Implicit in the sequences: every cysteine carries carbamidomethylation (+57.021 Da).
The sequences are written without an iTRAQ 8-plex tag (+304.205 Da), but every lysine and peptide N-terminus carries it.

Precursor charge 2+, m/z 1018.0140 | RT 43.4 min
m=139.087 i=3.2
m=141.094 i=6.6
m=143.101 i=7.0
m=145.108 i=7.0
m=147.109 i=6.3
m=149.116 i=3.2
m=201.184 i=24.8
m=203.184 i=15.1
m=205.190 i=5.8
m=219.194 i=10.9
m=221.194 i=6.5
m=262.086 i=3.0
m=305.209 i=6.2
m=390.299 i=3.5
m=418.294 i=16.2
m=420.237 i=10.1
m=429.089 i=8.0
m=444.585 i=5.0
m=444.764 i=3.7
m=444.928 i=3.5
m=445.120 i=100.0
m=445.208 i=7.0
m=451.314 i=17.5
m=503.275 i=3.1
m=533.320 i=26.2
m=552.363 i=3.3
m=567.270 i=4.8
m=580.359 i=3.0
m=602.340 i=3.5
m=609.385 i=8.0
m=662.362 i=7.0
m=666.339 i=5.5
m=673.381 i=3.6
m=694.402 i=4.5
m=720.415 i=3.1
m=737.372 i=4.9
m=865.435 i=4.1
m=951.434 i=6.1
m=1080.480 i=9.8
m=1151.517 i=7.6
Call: LDECEEAFQGTK
Estimated probability: 99%
Next best: none
Chemical formula: C73[13C]14H139N21[15N]2O30S | Calculated mass: 2034.0189 Da | Precursor error: -2.7 ppm | Intensity explained: 29% | Bond coverage: 9 of 11 | Measured neutral mass: 2034.013 Da
Peak assignments: intact tag = 305.209, a1 = 390.299, b1 = 418.294, y1 = 451.314, b2 = 533.320, y2 = 552.363, y3 = 609.385, b3 = 662.362, y4-NH3 = 720.415, b5 = 951.434, b6 = 1080.480, b7 = 1151.517

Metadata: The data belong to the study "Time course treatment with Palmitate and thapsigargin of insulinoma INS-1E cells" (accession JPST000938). The sample was taken from Rattus rattus. Protease: trypsin. The instrument was LTQ Orbitrap Velos, and the fragmentation method was HCD.